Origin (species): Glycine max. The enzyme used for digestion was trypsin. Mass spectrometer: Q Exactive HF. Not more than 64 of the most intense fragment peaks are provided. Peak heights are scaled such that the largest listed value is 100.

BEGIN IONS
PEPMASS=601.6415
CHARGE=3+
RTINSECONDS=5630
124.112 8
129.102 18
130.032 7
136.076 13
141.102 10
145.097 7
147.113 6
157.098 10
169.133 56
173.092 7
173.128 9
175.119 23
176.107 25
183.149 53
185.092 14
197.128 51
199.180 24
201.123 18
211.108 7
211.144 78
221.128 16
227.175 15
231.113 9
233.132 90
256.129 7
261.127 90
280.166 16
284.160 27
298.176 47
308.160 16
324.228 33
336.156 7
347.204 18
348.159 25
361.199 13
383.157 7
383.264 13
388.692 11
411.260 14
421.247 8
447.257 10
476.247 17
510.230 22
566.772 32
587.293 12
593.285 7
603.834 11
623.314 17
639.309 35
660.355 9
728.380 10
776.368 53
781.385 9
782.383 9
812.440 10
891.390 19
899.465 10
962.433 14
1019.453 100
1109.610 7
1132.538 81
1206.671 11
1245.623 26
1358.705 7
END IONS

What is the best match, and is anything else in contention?
M(ox)LSPLILGADHYETAR
Confidence: near certain, 99%

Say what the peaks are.
Y immonium 136.076
int. TA-28 145.097
int. SP-28 157.098
int. TA 173.092
int. LS-28 173.128
y1 175.119
int. PL-28 183.149
int. SP 185.092
b2-64 197.128
int. LI-28 199.180
int. LS 201.123
int. PL 211.144
int. LI 227.175
a2 233.132
b2 261.127
int. LSP-18 280.166
b3-64 284.160
int. LSP 298.176
int. PLI 324.228
y3 347.204
b3 348.159
y6^2 388.692
int. LSPL 411.260
y4 476.247
y9^2 510.230
y10^2 566.772
y11^2 623.314
y5 639.309
y13^2 728.380
y6 776.368
y7 891.390
y8 962.433
y9 1019.453
y10 1132.538
y11 1245.623
y12 1358.705

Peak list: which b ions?
b2 and b3.

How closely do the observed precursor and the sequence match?
Taking 601.6417 as the calculated m/z, the error equals -0.3 ppm.

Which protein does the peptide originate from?
ATP synthase subunit beta (LOC100797948, A0A0R4J4C8), residues 436 to 451 (other genes whose proteins hold it: 1).

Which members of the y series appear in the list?
y1, y3, y4, y5, y6, y7, y8, y9, y10, y11, y12 and y13.